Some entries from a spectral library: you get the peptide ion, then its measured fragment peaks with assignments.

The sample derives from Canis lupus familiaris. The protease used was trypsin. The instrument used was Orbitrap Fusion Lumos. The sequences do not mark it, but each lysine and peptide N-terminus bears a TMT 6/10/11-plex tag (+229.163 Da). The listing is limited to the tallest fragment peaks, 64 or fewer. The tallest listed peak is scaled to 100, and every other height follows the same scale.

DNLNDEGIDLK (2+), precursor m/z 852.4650
• 105.650|6
• 106.340|5
• 107.247|6
• 107.307|5
• 108.580|6
• 114.749|6
• 115.907|6
• 134.925|7
• 136.851|8
• 150.122|7
• 152.059|7
• 173.150|11
• 175.118|10
• 186.153|11
• 204.984|9
• 226.003|9
• 230.158|9
• 230.170|100 = tag ion
• 248.179|10
• 286.084|10
• 298.767|10
• 345.197|41 = b1+
• 360.378|9
• 365.120|11
• 376.276|70 = y1+
• 431.242|11 = a2+
• 459.241|39 = b2+
• 489.360|82 = y2+
• 544.330|32 = a3+
• 545.732|12
• 572.324|15 = b3+
• 604.388|29 = y3+
• 642.797|11
• 686.367|22 = b4+
• 774.493|31 = y5+
• 780.352|15
• 801.393|68 = b5+
• 843.456|12 = precursor-H2O++
• 843.952|32 = precursor-NH3++
• 903.536|27 = y6+
• 930.441|27 = b6+
• 1100.544|26 = b8+
• 1198.545|19 = b9-NH3+
• 1215.569|62 = b9+
• 1359.744|12 = y10+
• 1546.805|18
• 1548.793|28
How sure: high

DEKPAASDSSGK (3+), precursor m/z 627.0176
• 132.142|5
• 173.150|6
• 176.159|6
• 188.160|6
• 230.170|96 = tag ion
• 248.181|11
• 279.133|6
• 327.566|5
• 345.198|39 = b1+
• 376.277|13 = y1+
• 427.180|5
• 433.298|20 = y2+
• 446.245|11 = a2+
• 449.034|6
• 462.183|8
• 474.240|22 = b2+
• 480.193|6
• 491.265|12
• 520.329|19 = y3+
• 541.600|5
• 547.419|6
• 565.834|7
• 579.335|10 = b7++
• 595.363|9
• 599.269|18
• 601.354|5
• 607.362|65 = y4+
• 617.353|6
• 674.374|9
• 676.380|10
• 680.863|6
• 709.888|6
• 722.390|18 = y5+
• 752.891|5
• 758.919|7 = y11-H2O++
• 803.506|13 = a3+
• 809.422|30 = y6+
• 831.498|19 = b3+
• 845.462|6
• 860.961|27
• 880.458|16 = y7+
• 894.430|8
• 951.494|10 = y8+
• 971.595|16 = a5+
• 999.590|22 = b5+
• 1048.549|48 = y9+
• 1070.625|13 = b6+
• 1115.570|8
• 1118.571|7
• 1205.591|7
• 1221.751|5
• 1250.674|8
• 1272.687|63 = b8+
• 1379.721|6
• 1405.804|17 = y10+
• 1521.777|6
• 1522.779|8
• 1534.851|18 = y11+
• 1564.783|10
• 1568.805|11
• 1649.870|16
• 1703.905|11
• 1721.918|100
• 1861.034|10
How sure: high

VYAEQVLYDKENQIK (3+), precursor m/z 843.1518
• 100.175|3
• 103.464|3
• 104.411|4
• 106.083|4
• 113.686|5
• 117.058|4
• 118.069|4
• 150.329|6
• 163.638|5
• 173.149|7
• 195.094|5
• 195.668|8
• 220.827|6
• 230.169|100 = tag ion
• 237.070|6
• 287.191|12
• 301.244|21 = a1+
• 302.094|7
• 329.238|27 = b1+
• 372.280|16
• 376.275|34 = y1+
• 400.275|27
• 405.676|6
• 492.302|20 = b2+
• 558.361|10
• 586.355|57
• 593.362|21
• 662.409|11
• 671.448|12
• 692.383|19 = b4+
• 699.438|25
• 718.442|11
• 731.462|7 = y4+
• 775.452|24
• 811.456|8
• 820.440|23 = b5+
• 834.458|8
• 911.521|18
• 919.034|10
• 919.511|16 = b6+
• 987.529|81
• 1178.654|9
• 1217.766|19 = y6+
• 1495.852|9 = y8+
• 1528.824|12
• 1530.835|13
• 2199.209|14 = y14+
• 2370.317|14
• 2373.322|21
How sure: high

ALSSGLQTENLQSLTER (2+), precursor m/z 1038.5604
• 102.154|11
• 117.290|14
• 117.511|12
• 140.034|17
• 140.072|21
• 156.470|17
• 161.855|15
• 173.149|19
• 173.161|20
• 175.118|49 = y1+
• 183.872|16
• 203.307|18
• 230.170|100 = tag ion
• 251.450|20
• 270.966|22
• 273.212|59 = a1+
• 301.207|95 = b1+
• 359.993|22
• 390.571|22
• 414.290|64 = b2+
• 501.325|44 = b3+
• 588.357|28 = b4+
• 645.377|40 = b5+
• 730.465|24 = a6+
• 733.411|22
• 734.018|22
• 758.462|34 = b6+
• 868.527|20
• 960.512|45 = y8+
• 987.561|26 = b8+
• 1029.553|33 = precursor-H2O++
• 1488.765|45 = y13+
• 1575.799|31 = y14+
• 1662.819|31 = y15+
• 1775.911|42 = y16+
• 1918.989|28
• 1920.994|62
How sure: high